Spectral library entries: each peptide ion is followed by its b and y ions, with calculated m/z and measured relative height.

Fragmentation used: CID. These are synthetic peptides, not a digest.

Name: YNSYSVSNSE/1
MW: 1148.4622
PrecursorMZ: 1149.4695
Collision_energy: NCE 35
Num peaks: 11
436.167 90 y4
535.236 230 y5
615.241 80 b5
622.268 719 y6
714.309 769 b6
785.331 240 y7
801.341 200 b7
872.363 420 y8
915.384 519 b8
986.406 50 y9
1002.416 999 b9

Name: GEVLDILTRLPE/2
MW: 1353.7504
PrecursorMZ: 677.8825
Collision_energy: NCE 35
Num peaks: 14
245.113 360 y2
358.197 120 y3
499.287 80 b9 2+
514.251 90 b5
555.830 30 b10 2+
604.356 100 b11 2+
615.346 70 y5
627.335 50 b6
728.430 50 y6
740.419 40 b7
841.514 70 y7
956.541 20 y8
997.568 250 b9
1110.652 999 b10

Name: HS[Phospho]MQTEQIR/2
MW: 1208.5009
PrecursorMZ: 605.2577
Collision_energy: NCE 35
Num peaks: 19
175.119 70 y1
288.203 160 y2
305.065 380 b2
333.109 20 b5 2+
416.262 470 y3
436.105 50 b3
453.229 30 y7 2+
461.660 20 b7 2+
518.202 20 b8 2+
545.304 450 y4
564.164 380 b4
646.352 699 y5
665.211 60 b5
774.410 460 y6
794.254 140 b6
905.451 999 y7
922.312 150 b7
1035.396 260 b8
1072.449 559 y8

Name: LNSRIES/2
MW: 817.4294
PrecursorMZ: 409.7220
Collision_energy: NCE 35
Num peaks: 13
228.134 461 b2
235.092 51 y2
292.679 51 b5 2+
315.166 77 b3
348.177 538 y3
353.180 77 y6 2+
357.201 897 b6 2+
471.267 154 b4
504.278 128 y4
584.352 230 b5
591.310 999 y5
705.353 256 y6
713.394 435 b6

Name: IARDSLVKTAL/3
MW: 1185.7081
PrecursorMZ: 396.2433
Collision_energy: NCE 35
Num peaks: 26
132.102 60 y1
185.128 60 b2
203.139 30 y2
228.632 60 b4 2+
266.179 210 y5 2+
272.148 70 b5 2+
304.187 30 y3
322.721 80 y6 2+
328.690 220 b6 2+
341.230 40 b3
366.237 30 y7 2+
378.224 799 b7 2+
423.750 30 y8 2+
432.282 480 y4
442.272 60 b8 2+
456.257 140 b4
492.795 50 b9 2+
501.801 480 y9 2+
528.314 769 b10 2+
531.350 999 y5
537.319 739 y10 2+
543.289 609 b5
644.434 50 y6
656.373 210 b6
731.466 20 y7
755.441 90 b7

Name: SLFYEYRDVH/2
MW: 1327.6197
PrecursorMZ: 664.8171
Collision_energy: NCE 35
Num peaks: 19
201.123 19 b2
255.145 230 y2
345.172 38 y5 2+
348.192 173 b3
370.172 19 y3
409.693 77 y6 2+
491.225 999 y7 2+
526.273 77 y4
564.759 672 y8 2+
587.282 38 b9 2+
621.301 211 y9 2+
640.298 58 b5
689.337 461 y5
818.379 230 y6
959.462 58 b7
981.442 327 y7
1074.489 845 b8
1128.511 173 y8
1173.557 634 b9

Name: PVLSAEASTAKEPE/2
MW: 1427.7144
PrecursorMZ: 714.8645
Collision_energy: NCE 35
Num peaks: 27
245.113 360 y2
310.213 40 b3
374.156 40 y3
397.245 30 b4
468.282 30 b5
502.251 110 y4
528.290 30 b11 2+
560.262 10 y11 2+
573.288 80 y5
592.812 110 b12 2+
597.324 130 b6
616.804 60 y12 2+
641.338 310 b13 2+
666.338 989 y13 2+
668.361 100 b7
674.336 100 y6
755.393 60 b8
761.368 150 y7
832.405 170 y8
856.441 60 b9
927.478 100 b10
961.447 170 y9
1032.484 40 y10
1055.573 160 b11
1119.516 110 y11
1184.616 999 b12
1232.600 90 y12

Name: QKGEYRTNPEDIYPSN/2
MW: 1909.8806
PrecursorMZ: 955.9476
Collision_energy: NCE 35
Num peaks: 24
317.146 999 y3
443.225 89 b4
480.209 644 y4
593.293 344 y5
653.307 78 y11 2+
659.805 33 b11 2+
708.320 111 y6
716.347 133 b12 2+
797.878 555 b13 2+
827.871 233 y14 2+
846.405 144 b14 2+
863.437 33 b7
889.921 655 b15 2+
891.918 178 y15 2+
934.415 644 y8
977.480 255 b8
1074.533 44 b9
1203.575 44 b10
1318.602 211 b11
1431.686 266 b12
1468.670 133 y12
1594.750 710 b13
1597.713 22 y13
1654.734 89 y14

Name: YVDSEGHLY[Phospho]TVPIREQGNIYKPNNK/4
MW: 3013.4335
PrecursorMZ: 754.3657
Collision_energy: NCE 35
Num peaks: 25
263.139 20 b2
378.166 10 b3
472.251 50 y4
557.637 60 y14 3+
600.346 20 y5
623.245 10 b10 2+
705.353 20 y17 3+
713.656 30 b18 3+
743.047 20 y18 3+
763.410 30 y6
788.321 20 b7
807.741 110 y20 3+
835.952 70 y14 2+
850.755 20 y21 3+
876.494 30 y7
880.755 190 b22 3+
885.487 140 y15 2+
901.405 10 b8
918.769 999 b23 3+
936.010 20 y16 2+
951.131 100 y24 3+
1057.525 10 y17 2+
1069.981 30 b18 2+
1114.067 20 y18 2+
1208.054 10 b20 2+

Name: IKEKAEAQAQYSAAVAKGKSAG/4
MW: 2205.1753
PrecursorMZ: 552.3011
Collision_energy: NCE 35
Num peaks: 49
239.813 10 y8 3+
242.186 30 b2
309.682 20 y7 2+
359.216 20 y8 2+
371.229 20 b3
385.724 30 b7 2+
394.735 30 y9 2+
413.223 10 y13 3+
419.225 70 y5
420.891 10 b11 3+
430.253 40 y10 2+
436.902 30 y14 3+
449.753 90 b8 2+
473.769 210 y11 2+
479.588 20 y15 3+
485.272 70 b9 2+
497.260 20 b14 3+
499.324 20 b4
503.267 20 y16 3+
530.282 30 b15 3+
555.301 30 y12 2+
570.361 20 b5
612.659 60 y19 3+
618.357 90 y7
619.330 230 y13 2+
630.833 20 b11 2+
654.849 210 y14 2+
655.673 999 y20 3+
658.365 20 b19 3+
674.349 20 b12 2+
687.376 20 b20 3+
698.371 220 y21 3+
699.404 70 b6
709.867 70 b13 2+
711.055 30 b21 3+
717.425 60 y8
718.878 40 y15 2+
745.386 70 b14 2+
754.397 50 y16 2+
770.441 40 b7
788.462 30 y9
794.920 30 b15 2+
818.918 20 y17 2+
830.439 20 b16 2+
854.437 50 y18 2+
859.500 20 y10
898.499 30 b8
946.532 20 y11
969.536 20 b9

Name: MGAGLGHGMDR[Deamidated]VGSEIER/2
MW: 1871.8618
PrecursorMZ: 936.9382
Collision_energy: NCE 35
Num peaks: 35
304.162 10 y2
417.246 20 y3
430.212 10 b5
531.265 10 y9 2+
546.288 80 y4
596.785 70 y10 2+
624.292 340 b7
625.296 70 y11 2+
633.320 60 y5
664.298 20 b14 2+
681.314 120 b8
690.342 370 y6
693.825 40 y12 2+
722.336 110 y13 2+
778.878 40 y14 2+
785.361 50 b16 2+
789.410 320 y7
807.389 150 y15 2+
812.354 140 b9
842.907 60 y16 2+
849.882 40 b17 2+
871.418 50 y17 2+
927.381 999 b10
946.495 190 y8
1061.522 110 y9
1084.466 30 b11
1183.535 170 b12
1192.563 40 y10
1240.556 80 b13
1249.584 240 y11
1327.588 30 b14
1386.643 70 y12
1443.665 70 y13
1456.631 50 b15
1698.757 10 b17

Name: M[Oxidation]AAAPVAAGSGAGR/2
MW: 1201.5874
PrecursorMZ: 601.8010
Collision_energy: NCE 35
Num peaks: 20
219.080 150 b2
290.117 170 b3
360.199 20 y4
361.154 290 b4
447.231 20 y5
457.246 20 y11 2+
492.765 10 y12 2+
504.252 90 y6
557.275 50 b6
575.290 60 y7
628.312 40 b7
646.327 70 y8
699.349 60 b8
745.395 10 y9
756.371 20 b9
842.448 999 y10
843.403 260 b10
913.485 300 y11
971.461 10 b12
984.522 100 y12

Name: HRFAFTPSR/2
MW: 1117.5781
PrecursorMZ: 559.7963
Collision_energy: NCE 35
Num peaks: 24
175.119 150 y1
230.629 10 y4 2+
256.640 10 b4 2+
262.151 30 y2
294.167 290 b2
304.164 20 y5 2+
330.174 20 b5 2+
339.682 20 y6 2+
359.204 150 y3
380.698 30 b6 2+
413.216 60 y7 2+
429.224 50 b7 2+
441.236 40 b3
460.251 190 y4
472.741 110 b8 2+
491.267 280 y8 2+
512.273 100 b4
607.320 120 y5
659.341 220 b5
678.357 280 y6
760.389 230 b6
825.425 999 y7
857.442 50 b7
944.474 200 b8

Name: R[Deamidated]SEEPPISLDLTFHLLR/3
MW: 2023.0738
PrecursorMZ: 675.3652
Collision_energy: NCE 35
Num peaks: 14
450.277 20 y7 2+
503.210 10 b4
507.790 100 y8 2+
538.346 20 y4
607.848 40 y10 2+
664.390 210 y11 2+
685.414 10 y5
712.917 30 y12 2+
761.443 999 y13 2+
786.462 10 y6
825.964 150 y14 2+
890.486 130 y15 2+
925.488 30 b16 2+
934.002 60 y16 2+